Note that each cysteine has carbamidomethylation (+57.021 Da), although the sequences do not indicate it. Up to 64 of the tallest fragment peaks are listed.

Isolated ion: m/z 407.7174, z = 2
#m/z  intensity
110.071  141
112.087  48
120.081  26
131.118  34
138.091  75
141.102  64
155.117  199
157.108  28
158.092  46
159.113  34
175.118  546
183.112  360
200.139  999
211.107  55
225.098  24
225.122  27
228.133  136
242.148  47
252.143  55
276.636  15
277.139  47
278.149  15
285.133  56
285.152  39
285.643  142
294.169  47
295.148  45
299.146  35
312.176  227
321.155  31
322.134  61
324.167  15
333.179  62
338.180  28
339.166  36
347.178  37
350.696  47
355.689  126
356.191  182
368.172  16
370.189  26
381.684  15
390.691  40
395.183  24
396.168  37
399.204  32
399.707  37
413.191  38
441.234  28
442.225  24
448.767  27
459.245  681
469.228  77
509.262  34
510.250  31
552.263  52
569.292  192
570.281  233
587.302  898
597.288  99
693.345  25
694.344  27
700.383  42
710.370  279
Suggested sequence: NLQFHR
Confidence: confident, 99%
Next best: none in contention
Calculated monoisotopic mass: 813.4246 Da
Mass error: -5.3 ppm
Explained intensity: 69%
Cleavages seen: 5 of 5
Protein match: 4-hydroxyphenylpyruvate dioxygenase (HPD, P32754)
Residues: 203-208
Organism: Homo sapiens
Precursor neutral mass: 813.420 Da
Peaks accounted for: imm H 110.071, imm R-NH3 112.087, imm F 120.081, y1-H2O 157.108, y1-NH3 158.092, y1 175.118, a2 200.139, b2-NH3 211.107, b2 228.133, internal LQ 242.148, internal FH 285.133, y4-NH3++ 285.643, y2-H2O 294.169, y2-NH3 295.148, y2 312.176, b3-H2O 338.180, b3-NH3 339.166, y5++ 350.696, b3 356.191, precursor-NH3++ 399.204, internal QFH 413.191, y3-H2O 441.234, y3 459.245, y4-H2O 569.292, y4-NH3 570.281, y4 587.302, y5 700.383

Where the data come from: In terms of species, the sample is from Homo sapiens. Proteins were proteolysed with trypsin. Note that fragmentation was by HCD.